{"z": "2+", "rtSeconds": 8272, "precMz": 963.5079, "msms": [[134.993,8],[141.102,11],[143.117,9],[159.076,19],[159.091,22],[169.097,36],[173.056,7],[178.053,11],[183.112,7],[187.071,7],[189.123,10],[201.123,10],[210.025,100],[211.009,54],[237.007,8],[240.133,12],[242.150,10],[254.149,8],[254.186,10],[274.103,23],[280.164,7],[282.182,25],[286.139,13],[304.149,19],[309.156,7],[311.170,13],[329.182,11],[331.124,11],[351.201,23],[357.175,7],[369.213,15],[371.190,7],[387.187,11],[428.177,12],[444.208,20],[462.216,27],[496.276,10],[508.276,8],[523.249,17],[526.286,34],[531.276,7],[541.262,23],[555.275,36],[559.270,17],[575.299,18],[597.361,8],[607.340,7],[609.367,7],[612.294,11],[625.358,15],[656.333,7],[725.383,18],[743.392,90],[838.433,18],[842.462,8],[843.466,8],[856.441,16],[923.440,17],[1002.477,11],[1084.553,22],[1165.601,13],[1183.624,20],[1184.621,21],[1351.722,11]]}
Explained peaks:
189.123  y2+
242.150  b3+
274.103  internal-SAD
282.182  internal-PAI
286.139  y3-H2O+
304.149  y3+
311.170  b4-H2O+
329.182  b4+
331.124  internal-SADG
357.175  y4-H2O+
369.213  internal-PAIS
387.187  internal-ISAD
444.208  y5-H2O+
462.216  y5+
526.286  internal-PTVLD
531.276  a6+
541.262  b6-H2O+
555.275  internal-PAISAD
559.270  b6+
575.299  y6+
625.358  internal-PTVLDV
656.333  b7+
725.383  y8-H2O+
743.392  y8+
838.433  b9-H2O+
842.462  y9+
843.466  y9+ isotope
856.441  b9+
1084.553  b11+
1165.601  b12-H2O+
1183.624  b12+
1184.621  b12+ isotope
1351.722  b14+
Best candidate: AGLSTEPTVLDVPAISADGI
Assignment confidence: 99%
Competing matches: n/a
Elemental formula: C84H140N20O31
Matched intensity: 56%
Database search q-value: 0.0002
Measured neutral mass: 1925.001 Da

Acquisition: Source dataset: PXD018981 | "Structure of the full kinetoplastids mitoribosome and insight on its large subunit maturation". Species in the dataset: Leishmania tarentolae and Trypanosoma cruzi cruzi. Cleavage enzyme: trypsin. The experiment used Q Exactive as its mass spectrometer.